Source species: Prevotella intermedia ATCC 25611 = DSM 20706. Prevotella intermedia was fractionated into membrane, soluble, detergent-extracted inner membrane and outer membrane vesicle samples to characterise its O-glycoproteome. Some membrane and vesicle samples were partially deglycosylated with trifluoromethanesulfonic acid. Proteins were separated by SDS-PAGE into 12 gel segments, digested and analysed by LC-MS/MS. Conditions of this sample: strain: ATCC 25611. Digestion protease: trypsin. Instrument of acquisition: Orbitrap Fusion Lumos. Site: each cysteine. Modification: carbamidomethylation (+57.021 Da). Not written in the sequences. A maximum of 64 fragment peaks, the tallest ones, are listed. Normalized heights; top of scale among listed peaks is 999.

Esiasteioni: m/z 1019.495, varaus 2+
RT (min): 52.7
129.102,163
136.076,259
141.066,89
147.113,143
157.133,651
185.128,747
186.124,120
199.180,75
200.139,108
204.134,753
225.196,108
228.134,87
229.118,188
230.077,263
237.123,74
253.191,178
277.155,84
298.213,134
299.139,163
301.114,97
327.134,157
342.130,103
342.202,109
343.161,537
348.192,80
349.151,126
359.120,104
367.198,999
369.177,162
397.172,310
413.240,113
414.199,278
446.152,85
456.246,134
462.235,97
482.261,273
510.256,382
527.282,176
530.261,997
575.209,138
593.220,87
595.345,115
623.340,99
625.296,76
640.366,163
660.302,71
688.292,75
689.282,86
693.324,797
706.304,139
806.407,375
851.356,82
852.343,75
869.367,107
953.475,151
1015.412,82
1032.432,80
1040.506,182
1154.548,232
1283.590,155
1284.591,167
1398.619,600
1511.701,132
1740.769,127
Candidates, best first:
  ALIDNLN(deam)ENSFLYYYGK (98%)
PTMs: deamidation on N7
Formula: C95H136N20O30
Calculated mass: 2036.9731 Da
Explained intensity: 79%
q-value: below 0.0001
Observed mass: 2036.975 Da
Explained peaks:
129.102,163 "y1-H2O"
136.076,259 "imm. Y"
141.066,89 "none"
147.113,143 "y1"
157.133,651 "a2"
185.128,747 "b2"
186.124,120 "y2-H2O"
199.180,75 "none"
200.139,108 "internal NL-CO"
204.134,753 "y2"
225.196,108 "none"
228.134,87 "internal NL"
229.118,188 "internal ID"
230.077,263 "internal DN"
237.123,74 "none"
253.191,178 "none"
277.155,84 "internal LY"
298.213,134 "b3"
299.139,163 "internal YY-CO"
301.114,97 "none"
327.134,157 "internal YY"
342.130,103 "none"
342.202,109 "internal LID"
343.161,537 "internal IDN"
348.192,80 "internal SFL"
349.151,126 "internal NSF"
359.120,104 "internal N(deam)EN"
367.198,999 "y3"
369.177,162 "none"
397.172,310 "none"
413.240,113 "b4"
414.199,278 "none"
446.152,85 "internal N(deam)ENS"
456.246,134 "internal LIDN"
462.235,97 "internal NSFL"
482.261,273 "none"
510.256,382 "b5-NH3"
527.282,176 "b5"
530.261,997 "y4"
575.209,138 "none"
593.220,87 "none"
595.345,115 "none"
623.340,99 "b6-NH3"
625.296,76 "none"
640.366,163 "b6"
660.302,71 "none"
688.292,75 "none"
689.282,86 "none"
693.324,797 "y5"
706.304,139 "none"
806.407,375 "y6"
851.356,82 "none"
852.343,75 "none"
869.367,107 "none"
953.475,151 "y7"
1015.412,82 "none"
1032.432,80 "none"
1040.506,182 "y8"
1154.548,232 "y9"
1283.590,155 "y10"
1284.591,167 "y10 iso1"
1398.619,600 "y11"
1511.701,132 "y12"
1740.769,127 "y14"